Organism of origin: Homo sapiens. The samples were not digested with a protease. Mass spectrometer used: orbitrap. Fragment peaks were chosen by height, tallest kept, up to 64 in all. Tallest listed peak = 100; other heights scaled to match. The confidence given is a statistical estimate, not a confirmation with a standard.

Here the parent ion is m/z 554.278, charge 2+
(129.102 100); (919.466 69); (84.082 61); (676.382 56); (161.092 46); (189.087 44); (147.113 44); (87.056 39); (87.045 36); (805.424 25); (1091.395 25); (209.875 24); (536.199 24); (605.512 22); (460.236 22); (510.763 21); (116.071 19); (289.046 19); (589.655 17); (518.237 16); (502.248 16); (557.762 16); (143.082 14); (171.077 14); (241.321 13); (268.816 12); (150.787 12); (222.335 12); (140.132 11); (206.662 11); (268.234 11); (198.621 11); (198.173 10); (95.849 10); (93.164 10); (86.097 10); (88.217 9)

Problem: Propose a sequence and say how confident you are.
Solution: STNEGMNVKK (0.99)

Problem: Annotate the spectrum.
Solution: 84.08 immonium K-17 | 87.06 immonium N | 129.10 y1-18 | 147.11 y1 | 161.09 a2 | 171.08 b2-18 | 189.09 b2 | 460.24 y8(2+) | 502.25 y9-17(2+) | 510.76 y9(2+) | 676.38 y6 | 805.42 y7 | 919.47 y8

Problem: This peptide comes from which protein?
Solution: Glutamate receptor ionotropic, NMDA 2A (GRIN2A, Q12879), residues 445 to 454.